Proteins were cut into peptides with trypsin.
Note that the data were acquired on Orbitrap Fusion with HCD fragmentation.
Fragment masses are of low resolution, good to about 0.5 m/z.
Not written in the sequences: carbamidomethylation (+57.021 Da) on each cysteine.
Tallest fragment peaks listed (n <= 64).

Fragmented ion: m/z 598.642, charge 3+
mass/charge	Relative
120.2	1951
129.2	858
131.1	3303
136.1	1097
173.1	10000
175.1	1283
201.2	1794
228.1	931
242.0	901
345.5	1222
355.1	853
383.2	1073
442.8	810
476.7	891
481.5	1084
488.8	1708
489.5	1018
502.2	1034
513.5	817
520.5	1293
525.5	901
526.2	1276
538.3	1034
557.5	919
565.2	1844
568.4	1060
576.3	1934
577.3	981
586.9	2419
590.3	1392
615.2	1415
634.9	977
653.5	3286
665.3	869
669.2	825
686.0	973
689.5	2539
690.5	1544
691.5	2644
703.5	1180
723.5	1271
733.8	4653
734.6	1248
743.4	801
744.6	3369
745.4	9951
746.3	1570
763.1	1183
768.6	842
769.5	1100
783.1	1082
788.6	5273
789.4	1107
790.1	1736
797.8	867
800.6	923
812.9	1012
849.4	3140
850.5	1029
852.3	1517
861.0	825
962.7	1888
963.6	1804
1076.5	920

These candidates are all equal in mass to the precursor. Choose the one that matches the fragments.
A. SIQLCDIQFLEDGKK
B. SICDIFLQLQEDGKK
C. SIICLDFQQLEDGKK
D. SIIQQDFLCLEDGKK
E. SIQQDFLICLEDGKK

E fits best.

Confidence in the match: near certain
Ions assigned:
576.3 y5
689.5 y6 +L
345.5 y6(2+)
849.4 y7 +C
962.7 y8 +I
538.3 y9(2+) +L
733.8 y12(2+) +QDF
489.5 y12(3+)
797.8 y13(2+) +Q
201.2 b2 +SI
129.2 y1-H2O
788.6 y13-H2O(2+)
173.1 a2
120.2 F immonium
577.3 y5+i
850.5 y7+i